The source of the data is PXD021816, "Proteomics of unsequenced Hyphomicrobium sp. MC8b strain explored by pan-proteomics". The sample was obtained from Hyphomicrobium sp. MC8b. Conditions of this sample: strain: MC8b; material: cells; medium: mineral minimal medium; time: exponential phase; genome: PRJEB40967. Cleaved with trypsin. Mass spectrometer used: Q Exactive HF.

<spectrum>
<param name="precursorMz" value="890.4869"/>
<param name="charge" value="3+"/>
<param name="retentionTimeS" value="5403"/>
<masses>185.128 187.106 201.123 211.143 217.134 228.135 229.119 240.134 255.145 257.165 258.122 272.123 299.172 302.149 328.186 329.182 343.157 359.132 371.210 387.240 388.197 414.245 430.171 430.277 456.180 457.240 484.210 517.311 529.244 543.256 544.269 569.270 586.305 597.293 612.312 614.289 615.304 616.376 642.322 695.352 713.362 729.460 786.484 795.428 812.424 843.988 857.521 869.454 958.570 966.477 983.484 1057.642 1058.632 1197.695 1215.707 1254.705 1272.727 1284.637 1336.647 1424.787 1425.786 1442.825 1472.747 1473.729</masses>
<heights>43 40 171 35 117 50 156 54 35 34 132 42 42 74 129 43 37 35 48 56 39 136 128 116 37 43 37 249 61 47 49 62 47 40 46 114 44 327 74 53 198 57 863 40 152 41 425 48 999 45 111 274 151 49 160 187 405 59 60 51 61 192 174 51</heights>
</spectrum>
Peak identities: y(4) at 430.277, y(5) +S at 517.311, y(6) +V at 616.376, y(7) +I at 729.460, y(8) +G at 786.484, y(9) +A at 857.521, y(10) +T at 958.570, y(11) +V at 1057.642, y(13) +GT at 1215.707, y(14) +G at 1272.727, y(16) +GL at 1442.825, y(18)++ +PF at 843.988, b(3) +VGD at 272.123, b(5) +WA at 529.244, b(6) +L at 642.322, b(7) +A at 713.362, b(8) +V at 812.424, b(9) +G at 869.454, b(10) +N at 983.484, b(13) +PFG at 1284.637, y(13)-H2O at 1197.695, y(14)-H2O at 1254.705, y(16)-NH3 at 1425.786, b(7)-H2O at 695.352, b(10)-NH3 at 966.477, int(AL) at 185.128, int(VS) at 187.106, int(TV) at 201.123, int(AVG) at 228.135, int(WA) at 258.122, int(PFG) at 302.149, int(LGGT) at 329.182, int(GDW) at 359.132, int(WAL) at 371.210, int(GDWA) at 430.171
Match: VGDWALAVGNPFGLGGTVTAGIVSALAR
Estimated confidence: confident, 99%
Mods: none | Elemental formula: C121H193N33O35 | Calculated mass: 2668.4337 Da | Error: +1.9 ppm | Bonds covered: 19 of 27 | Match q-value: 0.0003 | Precursor neutral mass: 2668.439 Da | Stretches of unproven order: V1-D3, W4-A5, P11-F12, G16-T17, A25-R28